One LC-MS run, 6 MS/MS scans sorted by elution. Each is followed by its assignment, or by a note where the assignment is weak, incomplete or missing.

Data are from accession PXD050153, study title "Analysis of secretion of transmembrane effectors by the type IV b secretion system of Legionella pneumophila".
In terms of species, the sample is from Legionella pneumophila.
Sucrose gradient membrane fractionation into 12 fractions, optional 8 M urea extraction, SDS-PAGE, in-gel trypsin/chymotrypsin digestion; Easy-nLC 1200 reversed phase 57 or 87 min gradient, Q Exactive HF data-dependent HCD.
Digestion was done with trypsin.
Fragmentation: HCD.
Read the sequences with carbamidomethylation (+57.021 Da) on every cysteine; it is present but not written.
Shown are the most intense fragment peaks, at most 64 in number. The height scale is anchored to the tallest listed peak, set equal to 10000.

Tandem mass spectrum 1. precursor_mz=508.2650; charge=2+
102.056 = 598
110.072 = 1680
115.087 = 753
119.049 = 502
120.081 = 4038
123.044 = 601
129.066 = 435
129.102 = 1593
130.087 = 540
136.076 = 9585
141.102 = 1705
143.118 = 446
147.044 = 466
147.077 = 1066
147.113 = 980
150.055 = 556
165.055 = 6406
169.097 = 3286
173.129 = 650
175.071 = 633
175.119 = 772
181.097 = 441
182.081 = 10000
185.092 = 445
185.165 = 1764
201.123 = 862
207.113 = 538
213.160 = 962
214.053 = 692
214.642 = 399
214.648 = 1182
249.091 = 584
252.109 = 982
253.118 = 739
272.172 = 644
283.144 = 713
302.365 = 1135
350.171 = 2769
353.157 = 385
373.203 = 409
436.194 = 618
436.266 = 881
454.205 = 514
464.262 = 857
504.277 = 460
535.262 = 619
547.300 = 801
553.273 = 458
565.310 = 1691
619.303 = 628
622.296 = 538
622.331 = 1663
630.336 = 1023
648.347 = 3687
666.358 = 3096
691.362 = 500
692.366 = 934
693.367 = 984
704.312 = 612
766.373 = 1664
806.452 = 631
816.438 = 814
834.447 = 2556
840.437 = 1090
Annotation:
ion	m/z
y(1)	182.081
y(2)	253.118
y(3)	350.171
b(2)	213.160
b(4)	464.262
b(5)	565.310
b(6)	666.358
b(8)	834.447
b(5)-H2O	547.300
b(6)-H2O	648.347
b(7)-H2O 2+	373.203
b(8)-H2O	816.438
a(2)	185.165
a(4)	436.266
a(8)	806.452
internal PA-CO	141.102
internal PA	169.097
internal NH	252.109
internal NHT	353.157
internal NHTT	454.205
Imm-H	110.072
Imm-Y	136.076
Ranking:
* IVNHTTPAY (0.99)
Formula: C46H70N12O14

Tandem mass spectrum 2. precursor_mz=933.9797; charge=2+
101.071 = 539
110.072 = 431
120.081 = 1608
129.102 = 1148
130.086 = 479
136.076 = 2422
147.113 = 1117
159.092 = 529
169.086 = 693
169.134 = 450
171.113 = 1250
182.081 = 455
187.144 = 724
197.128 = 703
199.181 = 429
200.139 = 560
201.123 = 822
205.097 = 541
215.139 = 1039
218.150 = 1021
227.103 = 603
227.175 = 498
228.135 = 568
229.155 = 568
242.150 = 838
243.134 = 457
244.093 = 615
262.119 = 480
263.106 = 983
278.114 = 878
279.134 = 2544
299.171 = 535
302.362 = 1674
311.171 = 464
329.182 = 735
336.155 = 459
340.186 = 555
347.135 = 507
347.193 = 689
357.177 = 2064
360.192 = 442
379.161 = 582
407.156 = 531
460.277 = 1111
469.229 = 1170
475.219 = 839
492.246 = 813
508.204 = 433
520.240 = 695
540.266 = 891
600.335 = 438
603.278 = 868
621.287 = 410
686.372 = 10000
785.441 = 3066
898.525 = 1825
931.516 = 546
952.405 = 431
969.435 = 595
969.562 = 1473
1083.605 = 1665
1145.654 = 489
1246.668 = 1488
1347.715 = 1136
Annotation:
ion	m/z
y(1)	147.113
y(8)	931.516
b(3)	329.182
y(1)-H2O	129.102
y(1)-NH3	130.086
b(3)-H2O	311.171
a(1)	101.071
Imm-Y	136.076
Imm-W	159.092
Ranking:
* QSLSEYN(+0.98)IDSWAVILK (0.35)
* none of these (0.65)

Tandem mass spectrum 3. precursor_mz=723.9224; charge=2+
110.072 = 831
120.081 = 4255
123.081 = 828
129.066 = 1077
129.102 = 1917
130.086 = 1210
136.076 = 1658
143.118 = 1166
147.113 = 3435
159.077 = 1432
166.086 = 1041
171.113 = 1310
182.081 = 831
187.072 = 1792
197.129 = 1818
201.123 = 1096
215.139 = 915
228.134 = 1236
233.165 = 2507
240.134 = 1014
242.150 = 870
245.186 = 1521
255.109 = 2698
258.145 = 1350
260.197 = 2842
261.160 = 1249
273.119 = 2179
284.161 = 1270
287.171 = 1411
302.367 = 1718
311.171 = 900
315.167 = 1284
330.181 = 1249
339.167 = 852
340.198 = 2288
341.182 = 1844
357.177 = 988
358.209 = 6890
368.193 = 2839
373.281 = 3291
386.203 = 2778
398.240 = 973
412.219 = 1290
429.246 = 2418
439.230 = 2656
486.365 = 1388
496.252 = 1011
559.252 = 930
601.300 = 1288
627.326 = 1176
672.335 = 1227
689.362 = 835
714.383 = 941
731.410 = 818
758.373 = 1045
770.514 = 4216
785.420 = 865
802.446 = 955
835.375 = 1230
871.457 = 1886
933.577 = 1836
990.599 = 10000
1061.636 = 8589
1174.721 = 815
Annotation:
ion	m/z
y(1)	147.113
y(2)	260.197
y(3)	373.281
y(4)	486.365
y(7)	770.514
y(8)	933.577
y(9)	990.599
y(10)	1061.636
y(11)	1174.721
b(2)	129.066
b(4)	273.119
b(5)	386.203
y(1)-H2O	129.102
y(1)-NH3	130.086
b(4)-H2O	255.109
b(5)-H2O	368.193
b(6)-H2O	439.230
b(7)-H2O	496.252
a(5)	358.209
internal GL-CO	143.118
internal GL	171.113
internal NL	228.134
internal SGL-H2O	240.134
internal GLA	242.150
internal SGL	258.145
internal GSGL	315.167
internal GNLI	398.240
Imm-Y	136.076
Ranking:
* AGSGLAGYGNLIIIK (0.99)
Formula: C66H111N17O19

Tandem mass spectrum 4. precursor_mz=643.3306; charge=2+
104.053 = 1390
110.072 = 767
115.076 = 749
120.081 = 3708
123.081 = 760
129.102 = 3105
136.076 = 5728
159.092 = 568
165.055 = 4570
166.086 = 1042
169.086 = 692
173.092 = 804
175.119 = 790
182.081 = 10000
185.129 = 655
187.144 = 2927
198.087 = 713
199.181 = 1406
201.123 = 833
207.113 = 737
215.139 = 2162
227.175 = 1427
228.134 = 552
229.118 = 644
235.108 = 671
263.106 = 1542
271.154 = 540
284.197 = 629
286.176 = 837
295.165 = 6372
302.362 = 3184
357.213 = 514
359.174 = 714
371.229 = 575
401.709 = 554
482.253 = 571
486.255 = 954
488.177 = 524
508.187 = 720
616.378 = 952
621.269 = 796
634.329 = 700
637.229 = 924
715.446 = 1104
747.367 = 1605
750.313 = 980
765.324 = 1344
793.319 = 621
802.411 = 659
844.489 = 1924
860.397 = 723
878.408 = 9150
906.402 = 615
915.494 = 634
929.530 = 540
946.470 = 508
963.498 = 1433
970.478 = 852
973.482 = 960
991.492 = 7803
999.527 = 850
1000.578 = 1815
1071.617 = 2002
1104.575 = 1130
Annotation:
ion	m/z
y(1)	182.081
y(2)	295.165
b(3)	371.229
b(4)	486.255
b(7)	747.367
b(8)	878.408
b(9)	991.492
b(10)	1104.575
b(8)-H2O	860.397
b(9)-H2O	973.482
a(9)	963.498
prec-H2O 2+	634.329
internal IL-CO	199.181
internal IL	227.175
internal GGMI	359.174
Imm-M	104.053
Imm-F	120.081
Imm-Y	136.076
Ranking:
* IKEDFGGMILY (0.99)
Formula: C60H92N12O17S

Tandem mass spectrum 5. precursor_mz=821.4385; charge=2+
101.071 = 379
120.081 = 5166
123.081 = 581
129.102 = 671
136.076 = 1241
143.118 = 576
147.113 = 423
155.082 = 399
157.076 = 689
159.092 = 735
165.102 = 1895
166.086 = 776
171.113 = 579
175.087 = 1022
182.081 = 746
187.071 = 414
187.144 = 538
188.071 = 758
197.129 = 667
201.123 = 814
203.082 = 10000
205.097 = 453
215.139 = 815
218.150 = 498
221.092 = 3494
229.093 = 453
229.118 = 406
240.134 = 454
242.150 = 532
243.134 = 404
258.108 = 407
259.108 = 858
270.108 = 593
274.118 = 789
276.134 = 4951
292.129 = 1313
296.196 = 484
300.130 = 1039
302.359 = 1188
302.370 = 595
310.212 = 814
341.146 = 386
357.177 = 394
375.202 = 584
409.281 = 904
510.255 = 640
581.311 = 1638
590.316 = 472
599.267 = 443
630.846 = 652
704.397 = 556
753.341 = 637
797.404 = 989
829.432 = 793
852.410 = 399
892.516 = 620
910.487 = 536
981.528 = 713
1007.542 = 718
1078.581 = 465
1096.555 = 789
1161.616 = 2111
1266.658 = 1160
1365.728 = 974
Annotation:
ion	m/z
y(1)	147.113
y(2)	218.150
y(4)	510.255
y(7)	797.404
y(8)	910.487
y(9)	981.528
y(10)	1096.555
y(12)	1266.658
y(13)	1365.728
b(2)	276.134
b(3)	375.202
y(1)-H2O	129.102
y(2)-NH3	201.123
b(2)-NH3	259.108
internal GLDA	357.177
Imm-Q	101.071
Imm-F	120.081
Imm-Y	136.076
Ranking:
* FQVGLDAITSVYEAK as its M+1 isotope (0.90)
Formula: C75H117N17O24

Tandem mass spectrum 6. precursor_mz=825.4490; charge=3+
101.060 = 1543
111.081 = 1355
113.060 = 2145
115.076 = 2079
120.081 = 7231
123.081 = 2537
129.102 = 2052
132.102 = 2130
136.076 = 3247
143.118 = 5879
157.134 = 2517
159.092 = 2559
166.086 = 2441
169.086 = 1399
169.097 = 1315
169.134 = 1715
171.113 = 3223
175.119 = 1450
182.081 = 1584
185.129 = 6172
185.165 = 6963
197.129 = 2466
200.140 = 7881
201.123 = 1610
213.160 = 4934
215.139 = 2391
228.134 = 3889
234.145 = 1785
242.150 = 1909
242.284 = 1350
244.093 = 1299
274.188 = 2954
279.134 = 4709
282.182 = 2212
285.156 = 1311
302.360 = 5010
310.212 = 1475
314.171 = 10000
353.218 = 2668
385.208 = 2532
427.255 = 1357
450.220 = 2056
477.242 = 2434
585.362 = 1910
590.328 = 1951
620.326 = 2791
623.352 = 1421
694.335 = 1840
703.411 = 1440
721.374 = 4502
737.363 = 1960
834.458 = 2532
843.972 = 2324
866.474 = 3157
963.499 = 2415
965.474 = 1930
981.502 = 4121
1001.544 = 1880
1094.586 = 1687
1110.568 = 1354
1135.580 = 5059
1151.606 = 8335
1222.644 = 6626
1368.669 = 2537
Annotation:
ion	m/z
y(2)	234.145
y(4)	450.220
y(6)	620.326
y(7)	721.374
y(8)	834.458
y(9)	963.499
y(10)	1110.568
y(13)	1368.669
b(2)	213.160
y(1)-H2O	129.102
y(3)-H2O 2+	166.086
b(3)-H2O	282.182
b(4)-H2O	353.218
a(2)	185.165
internal ALG	242.150
internal PVI	310.212
internal PVIQNA	623.352
Imm-F	120.081
Ranking:
* VISAPVIQNALGSNFQ(+0.98)ITGLTDSK (0.90)
Formula: C109H180N28O37